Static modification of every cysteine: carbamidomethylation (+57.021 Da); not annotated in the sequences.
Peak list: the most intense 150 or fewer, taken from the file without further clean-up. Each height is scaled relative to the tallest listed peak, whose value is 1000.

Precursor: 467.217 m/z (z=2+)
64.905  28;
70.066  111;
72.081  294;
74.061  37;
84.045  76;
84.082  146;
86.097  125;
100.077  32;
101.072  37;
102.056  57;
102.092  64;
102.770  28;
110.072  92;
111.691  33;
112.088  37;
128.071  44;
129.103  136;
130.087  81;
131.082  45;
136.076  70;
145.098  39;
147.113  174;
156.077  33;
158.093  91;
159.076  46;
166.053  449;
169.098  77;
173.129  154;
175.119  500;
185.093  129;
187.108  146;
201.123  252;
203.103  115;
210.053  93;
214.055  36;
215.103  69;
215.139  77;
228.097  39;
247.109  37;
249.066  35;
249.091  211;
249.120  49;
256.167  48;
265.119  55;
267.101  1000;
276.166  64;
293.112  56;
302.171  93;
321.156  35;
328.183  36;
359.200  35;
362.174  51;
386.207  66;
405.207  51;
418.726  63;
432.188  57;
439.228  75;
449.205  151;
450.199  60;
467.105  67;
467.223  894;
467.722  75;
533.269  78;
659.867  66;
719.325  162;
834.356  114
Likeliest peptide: VDGEQETR 0.99
PTMs: none | Molecular formula: C36H60N12O17 | Calculated mass: 932.4199 Da | Explained intensity: 23% | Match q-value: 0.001 | Protein match: Spindle-defective protein 5 (spd-5, P91349) | Location: 798-805 | Protein's organism: Caenorhabditis elegans
Peak identities: 72.08: V immonium, 74.06: T immonium, 84.05: E-H2O immonium, 101.07: Q immonium, 102.06: E immonium, 112.09: R-NH3 immonium, 158.09: y1-NH3, 175.12: y1, 187.11: a2, 215.10: b2, 276.17: y2, 405.21: y3, 533.27: y4, 719.33: y6, 834.36: y7

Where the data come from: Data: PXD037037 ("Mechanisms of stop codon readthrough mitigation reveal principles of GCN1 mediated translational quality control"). Species listed for the study: Caenorhabditis elegans and Homo sapiens. Protein cleavage by trypsin. These are HCD spectra acquired on Q Exactive HF.